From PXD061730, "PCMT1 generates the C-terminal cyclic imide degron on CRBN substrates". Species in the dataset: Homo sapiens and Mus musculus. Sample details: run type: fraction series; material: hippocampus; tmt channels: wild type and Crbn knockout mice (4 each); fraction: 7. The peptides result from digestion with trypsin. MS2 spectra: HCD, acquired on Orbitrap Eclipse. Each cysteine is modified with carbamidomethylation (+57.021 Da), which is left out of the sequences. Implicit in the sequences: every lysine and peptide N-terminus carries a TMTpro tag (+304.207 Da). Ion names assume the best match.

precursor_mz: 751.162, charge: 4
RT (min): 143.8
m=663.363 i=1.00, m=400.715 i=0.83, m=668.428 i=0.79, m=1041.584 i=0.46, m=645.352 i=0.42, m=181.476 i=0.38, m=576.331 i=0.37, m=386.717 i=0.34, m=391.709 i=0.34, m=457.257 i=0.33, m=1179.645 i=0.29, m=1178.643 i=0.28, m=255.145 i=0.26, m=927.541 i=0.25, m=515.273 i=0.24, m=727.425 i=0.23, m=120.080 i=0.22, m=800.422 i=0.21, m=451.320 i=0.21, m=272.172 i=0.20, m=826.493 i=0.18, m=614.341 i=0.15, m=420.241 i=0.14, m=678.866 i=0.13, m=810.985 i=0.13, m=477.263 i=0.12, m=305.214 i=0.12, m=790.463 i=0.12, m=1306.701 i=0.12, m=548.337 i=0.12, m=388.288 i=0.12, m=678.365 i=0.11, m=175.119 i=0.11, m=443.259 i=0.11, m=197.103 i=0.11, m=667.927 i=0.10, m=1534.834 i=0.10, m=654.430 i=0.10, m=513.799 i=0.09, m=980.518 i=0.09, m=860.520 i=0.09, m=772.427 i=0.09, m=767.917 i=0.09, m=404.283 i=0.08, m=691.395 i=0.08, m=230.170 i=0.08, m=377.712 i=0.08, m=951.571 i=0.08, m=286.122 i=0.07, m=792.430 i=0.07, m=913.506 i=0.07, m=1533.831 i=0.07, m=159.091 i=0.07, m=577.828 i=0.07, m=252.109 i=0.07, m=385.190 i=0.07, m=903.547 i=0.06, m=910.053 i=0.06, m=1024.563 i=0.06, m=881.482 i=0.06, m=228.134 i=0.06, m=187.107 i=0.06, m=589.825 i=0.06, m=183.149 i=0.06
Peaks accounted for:
mz,ion
663.363,b4
400.715,b5 2+
1041.584,y9
645.352,b4-H2O
576.331,b3
391.709,b5-H2O 2+
457.257,b6 2+
1179.645,y10 13C
1178.643,y10
255.145,y2-NH3
927.541,y8
515.273,y4
727.425,y6
800.422,b5
272.172,y2
826.493,y7
614.341,y5
420.241,b1
678.866,b11 2+ 13C
477.263,b2
305.214,cleaved tag
1306.701,y11
548.337,a3
678.365,b11 2+
175.119,y1
1534.834,y14 13C
513.799,b7 2+
772.427,a5
913.506,b6
1533.831,y14
159.091,imm. W
577.828,b8 2+
252.109,internal-HN
1024.563,y9-NH3
228.134,internal-GGL
187.107,internal-VS
589.825,y10 2+
Match: DGVSHLIQSGGLGGLQHNTVLVGWPR
Posterior probability: 99%
PTMs: only the fixed ones | Explained intensity: 67% | Backbone bonds with an ion: 20 of 25 | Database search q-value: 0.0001 | Measured neutral mass: 3000.619 Da | Residues the ladder does not order: S9-G11, G13-L15, G23-W24